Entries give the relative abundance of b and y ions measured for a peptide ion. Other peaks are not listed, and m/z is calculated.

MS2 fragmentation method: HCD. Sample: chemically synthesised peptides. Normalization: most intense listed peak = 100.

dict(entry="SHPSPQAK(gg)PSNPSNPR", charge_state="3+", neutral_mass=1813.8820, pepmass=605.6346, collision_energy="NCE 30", mz_values=[225.098, 272.172, 285.653, 386.215, 409.183, 434.717, 474.238, 555.786, 566.281, 570.299, 623.302, 634.294, 684.342, 703.860, 705.331, 747.376, 771.374, 772.366, 795.903, 868.427, 947.469, 1110.565, 1181.602], intensity_values=[60, 4, 3, 2, 7, 23, 12, 6, 3, 31, 4, 8, 11, 29, 12, 3, 9, 4, 37, 100, 16, 5, 3], ion=["b2", "y2", "y5(2+)", "y3", "b4", "y8(2+)", "b8(2+)", "y9(2+)", "b10(2+)", "y5", "b11(2+)", "b6", "y6", "y12(2+)", "b7", "y13(2+)", "y7", "b14(2+)", "y14(2+)", "y8", "b8", "y9", "y10"])

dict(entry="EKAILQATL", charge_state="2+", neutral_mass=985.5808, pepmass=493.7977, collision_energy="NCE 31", mz_values=[132.102, 233.150, 258.145, 278.179, 304.187, 329.182, 342.208, 377.727, 428.250, 442.266, 555.350, 683.409, 754.446, 855.493], intensity_values=[71, 100, 15, 8, 6, 15, 28, 9, 14, 59, 70, 71, 87, 30], ion=["y1", "y2", "b2", "b5(2+)", "y3", "b3", "b6(2+)", "b7(2+)", "b8(2+)", "b4", "b5", "b6", "b7", "b8"])

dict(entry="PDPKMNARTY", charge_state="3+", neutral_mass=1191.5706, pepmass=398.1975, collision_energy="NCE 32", mz_values=[104.051, 182.081, 213.087, 283.129, 438.235, 439.230, 442.226, 490.753, 510.267, 548.266, 569.275, 624.310, 755.350, 883.445], intensity_values=[5, 4, 27, 4, 1, 5, 25, 42, 19, 2, 2, 45, 100, 30], ion=["M immonium", "y1", "b2", "y2", "b4", "y3", "y7(2+)", "y8(2+)", "y4", "y9(2+)", "b5", "y5", "y6", "y7"])

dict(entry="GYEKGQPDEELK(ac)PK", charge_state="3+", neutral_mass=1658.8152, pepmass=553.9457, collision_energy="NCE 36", mz_values=[147.113, 221.092, 244.166, 350.135, 414.271, 478.230, 499.264, 527.355, 535.251, 655.851, 656.398, 663.310, 720.372, 785.440, 875.389, 900.467, 997.520, 1004.432, 1133.475, 1182.600], intensity_values=[13, 25, 100, 5, 41, 4, 11, 31, 6, 5, 25, 39, 2, 29, 8, 18, 19, 4, 2, 3], ion=["y1", "b2", "y2", "b3", "y3", "b4", "y8(2+)", "y4", "b5", "y11(2+)", "y5", "b6", "y12(2+)", "y6", "b8", "y7", "y8", "b9", "b10", "y10"])

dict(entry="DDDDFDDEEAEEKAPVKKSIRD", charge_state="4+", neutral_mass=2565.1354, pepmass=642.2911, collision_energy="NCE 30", mz_values=[134.045, 231.061, 309.682, 346.088, 373.730, 403.230, 461.115, 471.790, 490.262, 490.947, 507.309, 533.962, 571.356, 576.976, 608.183, 615.318, 618.357, 635.878, 653.660, 700.399, 702.683, 735.917, 741.026, 746.452, 779.368, 800.439, 817.710, 845.520, 864.960, 922.473, 942.573, 979.987, 1013.610, 1053.521, 1141.705], intensity_values=[3, 100, 5, 35, 5, 2, 19, 17, 12, 7, 10, 5, 8, 11, 5, 31, 13, 13, 70, 15, 55, 32, 31, 6, 34, 23, 2, 2, 14, 20, 10, 24, 3, 5, 1], ion=["y1", "b2", "y5(2+)", "b3", "y6(2+)", "y3", "b4", "y8(2+)", "y4", "y13(3+)", "y9(2+)", "y14(3+)", "y10(2+)", "y15(3+)", "b5", "y16(3+)", "y5", "y11(2+)", "y17(3+)", "y12(2+)", "y18(3+)", "y13(2+)", "y19(3+)", "y6", "y20(3+)", "y14(2+)", "y21(3+)", "y7", "y15(2+)", "y16(2+)", "y8", "y17(2+)", "y9", "y18(2+)", "y10"])

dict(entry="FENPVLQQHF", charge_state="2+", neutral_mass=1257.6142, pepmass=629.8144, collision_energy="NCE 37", mz_values=[166.086, 277.118, 303.145, 391.161, 431.204, 434.737, 559.262, 672.346, 771.415, 868.468, 982.510], intensity_values=[100, 96, 72, 12, 17, 19, 19, 68, 18, 44, 11], ion=["y1", "b2", "y2", "b3", "y3", "y7(2+)", "y4", "y5", "y6", "y7", "y8"])

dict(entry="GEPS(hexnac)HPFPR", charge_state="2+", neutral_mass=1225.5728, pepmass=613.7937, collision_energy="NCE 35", mz_values=[175.119, 187.071, 272.172, 327.180, 516.293, 526.738, 653.352, 1040.516], intensity_values=[6, 9, 10, 30, 100, 2, 15, 11], ion=["y1", "b2", "y2", "y5(2+)", "y4", "b8(2+)", "y5", "y7"])

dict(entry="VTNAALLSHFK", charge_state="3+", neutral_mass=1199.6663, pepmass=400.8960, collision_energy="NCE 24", mz_values=[147.113, 201.123, 216.124, 259.640, 294.181, 315.166, 316.182, 372.724, 386.203, 408.242, 431.240, 443.761, 457.241, 500.782, 518.272, 551.306, 570.325, 631.356, 744.440, 815.477, 886.515, 1000.557], intensity_values=[6, 43, 1, 3, 22, 6, 10, 14, 13, 16, 18, 26, 13, 51, 81, 91, 6, 100, 93, 83, 45, 2], ion=["y1", "b2", "y3(2+)", "y4(2+)", "y2", "b3", "y5(2+)", "y6(2+)", "b4", "y7(2+)", "y3", "y8(2+)", "b5", "y9(2+)", "y4", "y10(2+)", "b6", "y5", "y6", "y7", "y8", "y9"])

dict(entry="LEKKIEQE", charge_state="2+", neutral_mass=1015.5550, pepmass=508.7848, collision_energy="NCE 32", mz_values=[148.060, 243.134, 276.119, 371.229, 387.721, 435.258, 452.243, 499.324, 612.408, 646.341, 741.451, 774.436, 903.478], intensity_values=[24, 46, 16, 11, 14, 9, 14, 28, 10, 21, 17, 100, 47], ion=["y1", "b2", "y2", "b3", "y6(2+)", "b7(2+)", "y7(2+)", "b4", "b5", "y5", "b6", "y6", "y7"])

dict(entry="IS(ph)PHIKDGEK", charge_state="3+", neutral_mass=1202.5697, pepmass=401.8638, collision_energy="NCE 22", mz_values=[147.113, 281.090, 288.653, 333.177, 345.195, 413.725, 448.204, 462.251, 515.201, 545.750, 576.299, 689.383, 826.442], intensity_values=[14, 20, 4, 21, 11, 16, 11, 100, 5, 59, 15, 18, 12], ion=["y1", "b2", "y5(2+)", "y3", "y6(2+)", "y7(2+)", "y4", "y8(2+)", "b4", "y9(2+)", "y5", "y6", "y7"])

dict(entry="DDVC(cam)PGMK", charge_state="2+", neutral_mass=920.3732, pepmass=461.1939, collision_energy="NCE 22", mz_values=[147.113, 231.061, 278.153, 296.633, 330.130, 335.175, 346.167, 403.680, 432.228, 490.160, 592.258, 691.327, 806.354], intensity_values=[6, 48, 2, 2, 20, 4, 36, 4, 64, 7, 100, 75, 3], ion=["y1", "b2", "y2", "y5(2+)", "b3", "y3", "y6(2+)", "y7(2+)", "y4", "b4", "y5", "y6", "y7"])

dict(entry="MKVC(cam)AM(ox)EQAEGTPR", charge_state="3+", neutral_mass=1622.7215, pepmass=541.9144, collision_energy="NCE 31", mz_values=[175.119, 260.143, 272.172, 280.145, 295.643, 315.664, 359.211, 369.161, 373.219, 430.241, 433.682, 497.711, 517.732, 519.242, 533.230, 559.283, 590.279, 630.321, 633.266, 737.314, 746.848, 758.379, 866.357, 887.422, 994.415, 1065.453, 1105.494], intensity_values=[6, 17, 19, 1, 1, 1, 12, 7, 7, 78, 13, 12, 2, 14, 7, 92, 14, 100, 4, 14, 6, 14, 13, 10, 6, 4, 3], ion=["y1", "b2", "y2", "y5(2+)", "b5(2+)", "y6(2+)", "b3", "b6(2+)", "y3", "y4", "b7(2+)", "b8(2+)", "y9(2+)", "b4", "b9(2+)", "y5", "b5", "y6", "y11(2+)", "b6", "y13(2+)", "y7", "b7", "y8", "b8", "b9", "y10"])

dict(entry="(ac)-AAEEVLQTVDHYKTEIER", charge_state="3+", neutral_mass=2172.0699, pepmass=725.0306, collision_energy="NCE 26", mz_values=[175.119, 185.092, 304.162, 314.135, 388.219, 417.246, 443.177, 469.751, 538.280, 542.246, 595.794, 645.328, 647.336, 655.330, 695.852, 759.881, 775.431, 816.423, 865.957, 930.479, 995.000, 1030.518, 1075.553, 1190.580], intensity_values=[7, 28, 1, 26, 2, 2, 49, 4, 8, 34, 11, 11, 6, 7, 35, 48, 6, 100, 74, 64, 21, 11, 4, 2], ion=["y1", "b2", "y2", "b3", "y6(2+)", "y3", "b4", "y7(2+)", "y8(2+)", "b5", "y9(2+)", "y10(2+)", "y5", "b6", "y11(2+)", "y12(2+)", "y6", "y13(2+)", "y14(2+)", "y15(2+)", "y16(2+)", "y17(2+)", "y8", "y9"])